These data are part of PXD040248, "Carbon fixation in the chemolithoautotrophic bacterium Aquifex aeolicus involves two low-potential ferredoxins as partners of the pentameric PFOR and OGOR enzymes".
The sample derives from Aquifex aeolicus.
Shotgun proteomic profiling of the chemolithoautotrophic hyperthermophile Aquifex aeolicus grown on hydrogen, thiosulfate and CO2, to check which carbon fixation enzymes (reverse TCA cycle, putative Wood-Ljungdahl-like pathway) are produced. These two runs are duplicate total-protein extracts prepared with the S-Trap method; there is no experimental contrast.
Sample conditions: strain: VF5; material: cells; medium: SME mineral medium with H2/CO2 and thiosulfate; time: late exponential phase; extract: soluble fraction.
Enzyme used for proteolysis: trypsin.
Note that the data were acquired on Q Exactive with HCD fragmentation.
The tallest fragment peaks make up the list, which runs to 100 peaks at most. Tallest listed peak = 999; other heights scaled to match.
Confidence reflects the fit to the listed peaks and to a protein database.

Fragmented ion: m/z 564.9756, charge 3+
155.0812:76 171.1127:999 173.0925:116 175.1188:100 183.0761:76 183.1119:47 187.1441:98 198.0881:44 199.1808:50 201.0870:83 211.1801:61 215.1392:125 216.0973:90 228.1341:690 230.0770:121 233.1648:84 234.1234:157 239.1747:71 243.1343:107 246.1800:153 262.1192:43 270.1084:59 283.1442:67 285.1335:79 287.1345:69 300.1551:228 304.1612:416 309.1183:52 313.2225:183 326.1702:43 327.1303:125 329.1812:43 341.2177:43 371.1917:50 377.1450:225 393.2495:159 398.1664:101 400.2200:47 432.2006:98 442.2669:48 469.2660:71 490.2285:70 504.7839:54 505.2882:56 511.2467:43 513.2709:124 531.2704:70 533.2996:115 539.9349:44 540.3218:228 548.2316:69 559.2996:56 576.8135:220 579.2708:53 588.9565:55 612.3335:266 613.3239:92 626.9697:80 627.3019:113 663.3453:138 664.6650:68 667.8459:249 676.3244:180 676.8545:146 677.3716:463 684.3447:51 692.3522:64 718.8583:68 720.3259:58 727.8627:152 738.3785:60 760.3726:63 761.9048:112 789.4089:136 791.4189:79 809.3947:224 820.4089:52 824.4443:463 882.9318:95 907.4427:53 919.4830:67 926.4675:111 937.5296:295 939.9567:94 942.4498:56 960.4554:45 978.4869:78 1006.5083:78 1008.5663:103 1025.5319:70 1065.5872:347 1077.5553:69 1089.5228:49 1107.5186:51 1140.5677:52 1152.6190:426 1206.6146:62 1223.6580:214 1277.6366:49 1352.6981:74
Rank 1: GLGLEASGALFHFFVK
P(correct): 0.99
Modifications: none
Formula: C82H121N19O20
Calculated monoisotopic mass: 1691.9035 Da
Explained intensity: 59%
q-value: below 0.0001
Neutral mass: 1691.905 Da
Marked peaks:
m/z 171.1127: b2
m/z 228.1341: b3
m/z 824.4443: y6
m/z 677.3716: y5
m/z 1152.6190: y10
m/z 1065.5872: y9
m/z 937.5296: y7
m/z 612.3335: y11 2+
m/z 667.8459: y12-H2O 2+
m/z 300.1551: internal GLE
m/z 540.3218: y4
m/z 576.8135: y10 2+
m/z 1223.6580: y11
m/z 313.2225: a4
m/z 393.2495: y3
m/z 246.1800: y2
m/z 676.8545: y12 2+
m/z 215.1392: internal LE-CO
m/z 173.0925: internal EA-CO
m/z 533.2996: y9 2+
m/z 761.9048: y14 2+
m/z 243.1343: internal LE
m/z 1008.5663: y8
m/z 432.2006: internal FHF
m/z 216.0973: internal ASG
m/z 201.0870: internal EA
m/z 285.1335: internal FH
m/z 183.0761: internal EA-H2O
m/z 1352.6981: y12
m/z 469.2660: y7 2+
m/z 531.2704: internal HFFV
m/z 287.1345: internal ASGA
m/z 738.3785: b9-H2O
m/z 559.2996: prec-NH3 3+
m/z 505.2882: y8 2+ 13C
m/z 504.7839: y8 2+
m/z 579.2708: internal FHFF
m/z 371.1917: internal GLEA
m/z 198.0881: internal ASG-H2O
m/z 329.1812: internal SGAL
m/z 341.2177: b4
Looks chimeric with: NDFLETLLNFYEGKDVHIKEDER/5 at m/z 565.68, with y1 175.1188, b2 230.0770, y2 304.1612, b3 377.1450, b4 490.2285, y4 548.2316, y5 676.3244, y6 789.4089, y7 926.4675, y8 1025.5319, y9 1140.5677